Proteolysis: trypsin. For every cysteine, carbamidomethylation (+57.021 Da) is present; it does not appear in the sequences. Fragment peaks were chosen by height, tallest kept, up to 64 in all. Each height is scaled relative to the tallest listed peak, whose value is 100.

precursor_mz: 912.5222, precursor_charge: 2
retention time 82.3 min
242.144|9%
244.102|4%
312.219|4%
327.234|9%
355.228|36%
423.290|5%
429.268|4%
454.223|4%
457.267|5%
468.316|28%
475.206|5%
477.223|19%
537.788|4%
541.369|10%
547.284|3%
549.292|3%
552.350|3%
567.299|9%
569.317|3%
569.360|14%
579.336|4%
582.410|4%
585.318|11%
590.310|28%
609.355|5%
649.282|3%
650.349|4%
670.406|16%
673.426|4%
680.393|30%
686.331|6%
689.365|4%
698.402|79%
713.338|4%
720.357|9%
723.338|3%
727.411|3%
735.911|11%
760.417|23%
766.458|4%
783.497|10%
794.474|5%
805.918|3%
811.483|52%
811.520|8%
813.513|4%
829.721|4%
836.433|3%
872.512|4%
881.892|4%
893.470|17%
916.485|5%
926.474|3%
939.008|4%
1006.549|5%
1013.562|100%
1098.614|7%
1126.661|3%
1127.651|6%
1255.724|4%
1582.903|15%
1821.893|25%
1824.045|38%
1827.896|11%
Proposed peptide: GLAIITEIPGVAVINDTK (confidence 0.99)
PTMs: none | Elemental formula: C82H142N20O26 | Bond coverage: 11 of 17 | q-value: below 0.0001 | Observed mass: 1823.030 Da | Stretches of unproven order: G1-A3, G10-V11, N15-K18
Peak assignments: y4 at 477.223 | y5 at 590.310 | y6 at 689.365 | y7 at 760.417 | y9 at 916.485 | y10 at 1013.562 | y11 at 1126.661 | y15 at 1582.903 | b3 at 242.144 | b4 at 355.228 | b5 at 468.316 | b6 at 569.360 | b7 at 698.402 | b8 at 811.483 | b7-H2O at 680.393 | a4 at 327.234 | a6 at 541.369 | a7 at 670.406 | a8 at 783.497 | p at 1824.045